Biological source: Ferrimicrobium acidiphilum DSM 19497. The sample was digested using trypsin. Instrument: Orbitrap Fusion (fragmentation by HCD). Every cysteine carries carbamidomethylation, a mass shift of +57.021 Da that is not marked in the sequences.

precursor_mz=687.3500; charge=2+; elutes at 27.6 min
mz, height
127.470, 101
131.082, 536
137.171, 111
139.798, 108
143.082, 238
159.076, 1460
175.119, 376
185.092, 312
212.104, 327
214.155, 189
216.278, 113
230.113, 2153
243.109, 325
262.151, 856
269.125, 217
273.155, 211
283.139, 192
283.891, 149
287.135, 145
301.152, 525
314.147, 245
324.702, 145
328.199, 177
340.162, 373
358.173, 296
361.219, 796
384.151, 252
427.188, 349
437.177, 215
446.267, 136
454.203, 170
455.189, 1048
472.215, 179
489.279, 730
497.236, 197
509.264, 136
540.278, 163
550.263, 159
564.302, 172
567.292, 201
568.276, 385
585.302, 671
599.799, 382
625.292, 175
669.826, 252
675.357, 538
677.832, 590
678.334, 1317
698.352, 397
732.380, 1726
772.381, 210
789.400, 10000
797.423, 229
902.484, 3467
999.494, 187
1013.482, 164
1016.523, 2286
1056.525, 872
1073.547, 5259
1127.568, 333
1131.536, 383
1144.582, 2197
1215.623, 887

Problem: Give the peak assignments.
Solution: y1 +R (175.119), y2 +S (262.151), y3 +V (361.219), y4 +Q (489.279), y5 +W (675.357), y6 +G (732.380), y7 +G (789.400), y8 +L (902.484), y9 +N (1016.523), y10 +G (1073.547), y11 +A (1144.582), y12 +A (1215.623), b2 +SA (159.076), b3 +A (230.113), b4 +A (301.152), b5 +G (358.173), b6 +N (472.215), b7 +L (585.302), b11 (1013.482), y7-NH3 (772.381), y9-NH3 (999.494), y10-NH3 (1056.525), y11-NH3 (1127.568), y12-NH3^2 (599.799), b3-H2O (212.104), b4-H2O (283.139), b5-H2O (340.162), b6-H2O (454.203), b6-NH3 (455.189), b7-H2O (567.292), b7-NH3 (568.276), b8-NH3 (625.292), a2 (131.082), a4 (273.155), AA internal (143.082), AGN internal (243.109), AAGN internal (314.147)

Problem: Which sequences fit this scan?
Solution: {"SAAAGNLGGWQVSR": "99%"}